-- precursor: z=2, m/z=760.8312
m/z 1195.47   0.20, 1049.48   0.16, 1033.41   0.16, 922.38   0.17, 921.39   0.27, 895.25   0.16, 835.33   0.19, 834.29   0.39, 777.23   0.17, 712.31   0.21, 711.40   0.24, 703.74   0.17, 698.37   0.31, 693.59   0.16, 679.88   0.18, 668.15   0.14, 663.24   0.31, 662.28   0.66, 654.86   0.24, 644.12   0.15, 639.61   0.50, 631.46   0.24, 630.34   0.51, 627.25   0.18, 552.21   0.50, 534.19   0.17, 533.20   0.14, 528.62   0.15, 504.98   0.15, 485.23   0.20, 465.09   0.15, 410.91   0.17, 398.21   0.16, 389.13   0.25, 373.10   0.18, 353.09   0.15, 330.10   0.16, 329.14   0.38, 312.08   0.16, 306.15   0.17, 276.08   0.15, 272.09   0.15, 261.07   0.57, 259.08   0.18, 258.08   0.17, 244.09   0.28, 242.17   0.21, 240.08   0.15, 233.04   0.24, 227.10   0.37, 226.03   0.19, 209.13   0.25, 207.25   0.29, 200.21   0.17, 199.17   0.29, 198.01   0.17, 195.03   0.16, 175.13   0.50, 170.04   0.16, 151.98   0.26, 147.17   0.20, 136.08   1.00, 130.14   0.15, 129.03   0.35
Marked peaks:
* 175.13 = y_1
* 233.04 = a_2
* 261.07 = b_2
* 312.08 = y_3-NH3
* 329.14 = y_3
* 398.21 = y_4-H3PO4
* 485.23 = b_4-NH3
* 552.21 = y_6-H3PO4
* 834.29 = y_9-H3PO4
* 835.33 = y_9-H3PO4 isotope
* 921.39 = y_10-H3PO4
* 922.38 = y_10-H3PO4 isotope
* 1049.48 = y_11-H3PO4
Candidate: MEIQSGPQPGS(+79.97)PGR
Confidence: near certain
Other possibilities: none
Monoisotopic mass: 1519.6490 Da; Error: -0.8 ppm; Explained intensity: 24%; Cleavages seen: 3 of 13; Protein: Tubulin--tyrosine ligase-like protein 12 (Ttll12, Q3UDE2); Protein positions: 1-14; Organism: Mus musculus; Precursor neutral mass: 1519.648 Da; Order not fixed by the main ion series: M1-E2, I3-S11, P12-G13

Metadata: This one is from Mus musculus. Sample conditions: material: endothelial cells; extract: phosphopeptide enrichment, TiO2. Acquired on Orbitrap Fusion Lumos. Expect fragment mass errors of up to 0.5 m/z.